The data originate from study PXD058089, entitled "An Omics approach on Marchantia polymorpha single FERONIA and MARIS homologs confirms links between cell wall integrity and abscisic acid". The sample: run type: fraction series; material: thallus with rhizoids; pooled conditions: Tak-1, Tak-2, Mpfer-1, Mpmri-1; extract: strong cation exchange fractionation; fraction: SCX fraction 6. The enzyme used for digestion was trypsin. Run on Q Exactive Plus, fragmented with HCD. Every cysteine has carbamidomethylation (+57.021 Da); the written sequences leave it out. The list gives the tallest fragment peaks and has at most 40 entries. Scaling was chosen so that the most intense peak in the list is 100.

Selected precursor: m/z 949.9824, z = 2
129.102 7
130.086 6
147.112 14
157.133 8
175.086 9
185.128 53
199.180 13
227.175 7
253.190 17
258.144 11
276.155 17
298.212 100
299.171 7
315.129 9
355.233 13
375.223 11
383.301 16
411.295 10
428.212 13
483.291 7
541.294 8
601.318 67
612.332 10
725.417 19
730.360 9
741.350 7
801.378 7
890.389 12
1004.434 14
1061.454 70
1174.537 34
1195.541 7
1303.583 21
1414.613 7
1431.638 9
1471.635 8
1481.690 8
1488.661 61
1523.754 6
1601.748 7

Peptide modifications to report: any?
No modifications to list.

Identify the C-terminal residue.
Lysine (K)

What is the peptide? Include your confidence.
LALIGQEIGNCEPEVEK, probability 0.99

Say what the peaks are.
  298.212 b3
  1061.454 y9
  601.318 y5
  1488.661 y13
  185.128 b2
  1174.537 y10
  1303.583 y11
  725.417 b7
  276.155 y2
  383.301 a4
  147.112 y1
  1004.434 y8
  355.233 internal ALIG
  199.180 internal LI-CO
  428.212 internal IGQE
  890.389 y7
  258.144 y2-H2O
  375.223 y3
  411.295 b4
  730.360 y6
  315.129 internal GQE
  1431.638 y12
  1471.635 y13-NH3
  157.133 a2
  1414.613 y12-NH3
  129.102 y1-H2O
  299.171 internal IGQ
  227.175 internal LI
  1601.748 y14
  801.378 y14++
  130.086 y1-NH3

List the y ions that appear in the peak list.
y1, y2, y3, y5, y6, y7, y8, y9, y10, y11, y12, y13 and y14.